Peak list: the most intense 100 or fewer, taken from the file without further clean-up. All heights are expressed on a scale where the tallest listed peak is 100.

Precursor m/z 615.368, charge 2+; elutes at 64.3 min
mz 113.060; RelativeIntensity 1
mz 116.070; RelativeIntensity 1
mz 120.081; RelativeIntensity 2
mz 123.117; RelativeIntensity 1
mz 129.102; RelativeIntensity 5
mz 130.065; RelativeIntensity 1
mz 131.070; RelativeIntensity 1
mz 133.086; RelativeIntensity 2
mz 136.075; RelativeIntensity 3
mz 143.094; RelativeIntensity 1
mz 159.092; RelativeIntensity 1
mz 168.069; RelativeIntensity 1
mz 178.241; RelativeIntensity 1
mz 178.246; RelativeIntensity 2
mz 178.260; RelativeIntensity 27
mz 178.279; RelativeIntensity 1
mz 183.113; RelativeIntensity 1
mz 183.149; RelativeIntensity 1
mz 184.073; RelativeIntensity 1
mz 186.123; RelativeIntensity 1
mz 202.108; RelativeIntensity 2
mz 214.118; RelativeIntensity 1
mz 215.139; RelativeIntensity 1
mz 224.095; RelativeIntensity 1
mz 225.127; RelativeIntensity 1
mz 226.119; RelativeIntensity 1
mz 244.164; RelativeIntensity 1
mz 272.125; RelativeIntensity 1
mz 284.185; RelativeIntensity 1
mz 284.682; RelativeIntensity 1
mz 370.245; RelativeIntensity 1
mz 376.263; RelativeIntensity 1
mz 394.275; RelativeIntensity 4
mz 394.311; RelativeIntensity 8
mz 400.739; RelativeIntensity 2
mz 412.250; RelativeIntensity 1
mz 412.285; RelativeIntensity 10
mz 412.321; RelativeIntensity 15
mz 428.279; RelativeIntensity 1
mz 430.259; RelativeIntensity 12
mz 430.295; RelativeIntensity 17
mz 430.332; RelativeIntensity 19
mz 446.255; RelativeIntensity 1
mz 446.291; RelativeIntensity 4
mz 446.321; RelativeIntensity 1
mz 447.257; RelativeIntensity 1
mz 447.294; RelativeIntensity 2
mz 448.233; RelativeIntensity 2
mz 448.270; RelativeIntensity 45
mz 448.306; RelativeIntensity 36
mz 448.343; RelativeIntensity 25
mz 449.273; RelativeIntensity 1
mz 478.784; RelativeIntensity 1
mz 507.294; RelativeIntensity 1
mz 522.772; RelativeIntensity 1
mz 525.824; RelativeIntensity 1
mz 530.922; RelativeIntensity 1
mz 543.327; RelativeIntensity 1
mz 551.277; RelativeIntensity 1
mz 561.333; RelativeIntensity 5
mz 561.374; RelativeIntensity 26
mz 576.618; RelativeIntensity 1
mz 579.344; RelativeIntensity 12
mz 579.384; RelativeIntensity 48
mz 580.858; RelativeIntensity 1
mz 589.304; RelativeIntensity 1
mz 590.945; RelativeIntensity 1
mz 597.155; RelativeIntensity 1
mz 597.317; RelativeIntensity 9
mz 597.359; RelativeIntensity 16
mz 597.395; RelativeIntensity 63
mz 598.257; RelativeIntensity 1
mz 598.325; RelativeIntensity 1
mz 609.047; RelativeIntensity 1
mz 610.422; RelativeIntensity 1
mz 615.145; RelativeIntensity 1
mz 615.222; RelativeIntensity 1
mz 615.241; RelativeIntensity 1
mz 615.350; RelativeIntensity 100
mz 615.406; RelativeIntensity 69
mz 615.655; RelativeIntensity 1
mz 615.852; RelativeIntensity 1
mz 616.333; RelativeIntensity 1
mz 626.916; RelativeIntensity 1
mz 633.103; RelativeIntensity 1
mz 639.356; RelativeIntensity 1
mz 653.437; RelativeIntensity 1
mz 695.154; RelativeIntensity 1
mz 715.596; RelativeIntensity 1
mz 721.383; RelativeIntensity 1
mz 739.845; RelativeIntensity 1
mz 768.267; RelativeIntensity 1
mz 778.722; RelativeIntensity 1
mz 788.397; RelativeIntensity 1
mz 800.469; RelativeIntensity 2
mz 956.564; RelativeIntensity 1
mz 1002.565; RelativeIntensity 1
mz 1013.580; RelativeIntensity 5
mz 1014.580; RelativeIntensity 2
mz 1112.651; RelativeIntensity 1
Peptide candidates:
1) KGAIIGLM[+15.9949]VGGVV, probable
Modified residues: oxidation on M8 | Calculated mass: 1228.7213 Da | Matched intensity: 3% | Backbone bonds with an ion: 7 of 12 | Organism: Homo sapiens | Residues whose order the peaks leave open: K1-G2, A3-I4, I5-L7, V9-G10
Peaks accounted for: b(2) 186.123, b(4) 370.245, b(8)^2+ 400.739, b(10)^2+ 478.784, b(11)^2+ 507.294, b(7) 653.437, b(8) 800.469, b(10) 956.564, b(11) 1013.580, b(11) M+1 1014.580, b(12) 1112.651

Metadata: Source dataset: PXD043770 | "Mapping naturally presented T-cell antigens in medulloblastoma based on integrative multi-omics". The sample is from Homo sapiens. Protease treatment was omitted before the peptides were measured. Recorded with HCD fragmentation (instrument: Orbitrap Fusion Lumos).